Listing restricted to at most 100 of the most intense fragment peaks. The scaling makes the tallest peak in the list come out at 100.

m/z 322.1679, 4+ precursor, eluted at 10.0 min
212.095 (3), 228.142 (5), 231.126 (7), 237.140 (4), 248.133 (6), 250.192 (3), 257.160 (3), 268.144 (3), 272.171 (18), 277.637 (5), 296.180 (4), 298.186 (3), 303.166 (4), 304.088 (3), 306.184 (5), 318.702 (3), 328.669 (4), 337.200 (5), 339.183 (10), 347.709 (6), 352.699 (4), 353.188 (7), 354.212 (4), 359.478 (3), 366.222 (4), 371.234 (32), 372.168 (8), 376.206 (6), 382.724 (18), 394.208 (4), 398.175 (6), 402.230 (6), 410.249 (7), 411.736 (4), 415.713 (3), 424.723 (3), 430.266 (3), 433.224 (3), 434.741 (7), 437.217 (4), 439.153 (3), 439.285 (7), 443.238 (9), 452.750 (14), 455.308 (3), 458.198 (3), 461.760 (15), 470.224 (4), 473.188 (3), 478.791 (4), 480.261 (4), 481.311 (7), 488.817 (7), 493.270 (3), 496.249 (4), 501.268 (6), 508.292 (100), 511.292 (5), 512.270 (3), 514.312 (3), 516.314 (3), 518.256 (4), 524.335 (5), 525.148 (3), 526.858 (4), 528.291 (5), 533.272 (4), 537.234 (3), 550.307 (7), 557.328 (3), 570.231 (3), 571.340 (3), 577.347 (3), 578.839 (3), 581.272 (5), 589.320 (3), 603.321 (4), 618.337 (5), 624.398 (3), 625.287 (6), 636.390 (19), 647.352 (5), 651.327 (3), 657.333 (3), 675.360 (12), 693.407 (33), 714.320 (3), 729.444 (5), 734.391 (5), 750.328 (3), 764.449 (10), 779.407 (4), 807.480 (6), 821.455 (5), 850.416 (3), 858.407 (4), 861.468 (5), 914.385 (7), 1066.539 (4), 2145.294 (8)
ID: FSETGAGKHVPR
P(correct): 0.99
Also possible: -
Modifications: none
Elemental formula: C56H88N18O17
Calculated monoisotopic mass: 1284.6575 Da
Error: -11.6 ppm
Cleavages seen: 8 of 11
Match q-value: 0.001
Order not fixed by the main ion series: F1-E3, P11-R12
Fragment assignments: 272.171 y2; 371.234 y3; 508.292 y4; 636.390 y5; 318.702 y5(2+); 693.407 y6; 764.449 y7; 382.724 y7(2+); 821.455 y8; 461.760 y9(2+); 354.212 y3-NH3; 452.750 y9-H2O(2+); 257.160 int(AGK)

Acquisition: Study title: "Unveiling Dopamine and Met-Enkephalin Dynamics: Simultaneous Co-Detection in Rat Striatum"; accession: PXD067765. Derived from Rattus norvegicus. Fast-scan cyclic voltammetry at carbon microelectrodes was used to co-detect dopamine and met-enkephalin release in rat striatal slices under electrical stimulation of varying parameters. Peptides released from slices were captured on C18 microbeads and analysed by mass spectrometry to validate the enkephalin signals. Sample conditions: material: striatal slice releasate; extract: C18 microbead capture. Measurement was carried out with no protease digestion. Instrument | timsTOF Pro 2.